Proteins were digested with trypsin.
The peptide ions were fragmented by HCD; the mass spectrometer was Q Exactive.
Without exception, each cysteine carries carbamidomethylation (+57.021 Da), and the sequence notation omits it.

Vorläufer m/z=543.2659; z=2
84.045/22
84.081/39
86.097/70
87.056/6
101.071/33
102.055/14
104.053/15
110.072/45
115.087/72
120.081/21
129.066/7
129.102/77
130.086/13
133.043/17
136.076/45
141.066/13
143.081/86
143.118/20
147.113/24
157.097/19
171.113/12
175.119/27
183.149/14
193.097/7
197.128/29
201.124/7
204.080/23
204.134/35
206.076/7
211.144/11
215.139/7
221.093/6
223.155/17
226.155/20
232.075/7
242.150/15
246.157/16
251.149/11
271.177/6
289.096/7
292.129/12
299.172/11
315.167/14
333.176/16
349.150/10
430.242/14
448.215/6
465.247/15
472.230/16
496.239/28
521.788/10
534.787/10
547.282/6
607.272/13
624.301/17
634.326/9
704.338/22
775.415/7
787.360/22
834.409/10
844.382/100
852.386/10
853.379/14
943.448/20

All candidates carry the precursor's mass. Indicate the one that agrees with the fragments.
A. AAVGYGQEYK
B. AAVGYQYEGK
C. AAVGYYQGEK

Choice B, AAVGYQYEGK.

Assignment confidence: firm, 99%
Peak assignments: 84.045 imm. E-18, 84.081 imm. K-17, 101.071 imm. Q, 102.055 imm. E, 115.087 a2, 129.102 y1-18, 130.086 y1-17, 136.076 imm. Y, 143.081 b2, 143.118 internal AV-28, 147.113 y1, 157.097 internal VG, 171.113 internal AV, 193.097 internal GY-28, 204.134 y2, 221.093 internal GY, 242.150 b3, 271.177 a4, 292.129 internal YQ, 299.172 b4, 315.167 y3-18, 333.176 y3, 349.150 internal GYQ, 448.215 internal VGYQ, 472.230 y8^2, 496.239 y4, 607.272 y5-17, 624.301 y5, 787.360 y6, 844.382 y7, 943.448 y8